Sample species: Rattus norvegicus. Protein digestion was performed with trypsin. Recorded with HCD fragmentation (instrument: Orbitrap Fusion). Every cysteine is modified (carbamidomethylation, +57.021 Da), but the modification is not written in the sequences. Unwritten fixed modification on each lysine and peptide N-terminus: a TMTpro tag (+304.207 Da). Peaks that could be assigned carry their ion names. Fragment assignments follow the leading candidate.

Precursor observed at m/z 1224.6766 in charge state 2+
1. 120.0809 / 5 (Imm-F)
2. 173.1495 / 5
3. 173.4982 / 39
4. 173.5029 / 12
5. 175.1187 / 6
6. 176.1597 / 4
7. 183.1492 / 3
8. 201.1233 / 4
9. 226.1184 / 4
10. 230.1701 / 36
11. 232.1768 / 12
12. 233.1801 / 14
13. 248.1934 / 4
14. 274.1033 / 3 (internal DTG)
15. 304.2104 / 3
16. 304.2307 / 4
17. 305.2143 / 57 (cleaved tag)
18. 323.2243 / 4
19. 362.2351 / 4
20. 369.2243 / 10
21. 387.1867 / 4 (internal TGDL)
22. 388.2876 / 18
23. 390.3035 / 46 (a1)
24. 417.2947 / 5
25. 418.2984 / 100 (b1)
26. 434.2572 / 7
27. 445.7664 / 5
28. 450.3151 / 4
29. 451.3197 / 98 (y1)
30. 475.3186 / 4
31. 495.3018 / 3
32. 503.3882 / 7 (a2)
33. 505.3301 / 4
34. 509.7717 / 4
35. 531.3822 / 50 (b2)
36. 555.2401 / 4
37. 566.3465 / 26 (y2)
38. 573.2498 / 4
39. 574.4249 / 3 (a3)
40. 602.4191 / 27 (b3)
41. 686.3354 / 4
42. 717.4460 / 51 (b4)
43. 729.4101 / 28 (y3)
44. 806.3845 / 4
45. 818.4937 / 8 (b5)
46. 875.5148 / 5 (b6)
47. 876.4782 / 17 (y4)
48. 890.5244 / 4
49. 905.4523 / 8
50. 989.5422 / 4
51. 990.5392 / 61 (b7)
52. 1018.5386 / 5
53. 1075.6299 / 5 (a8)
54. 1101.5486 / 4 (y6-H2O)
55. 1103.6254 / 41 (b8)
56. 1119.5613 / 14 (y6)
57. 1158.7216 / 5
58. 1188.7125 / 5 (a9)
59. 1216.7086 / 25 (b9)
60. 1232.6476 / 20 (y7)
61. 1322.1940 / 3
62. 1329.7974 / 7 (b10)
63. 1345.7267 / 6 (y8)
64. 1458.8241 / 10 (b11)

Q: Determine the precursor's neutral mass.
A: The neutral mass is 2447.339 Da, from (m/z − 1.00728) × 2.

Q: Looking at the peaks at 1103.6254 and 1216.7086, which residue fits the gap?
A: For a gap of 113.0832, the match is leucine or isoleucine (L/I), with residue mass 113.0841.

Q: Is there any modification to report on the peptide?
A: No.

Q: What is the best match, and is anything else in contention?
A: LLADTGDLILENFYDK (confidence 0.99)

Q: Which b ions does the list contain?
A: b1, b2, b3, b4, b5, b6, b7, b8, b9, b10 and b11.

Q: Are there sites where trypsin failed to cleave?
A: No missed cleavages.

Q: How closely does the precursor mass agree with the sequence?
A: By calculation the m/z is 1224.6795, which means an error of -2.4 ppm.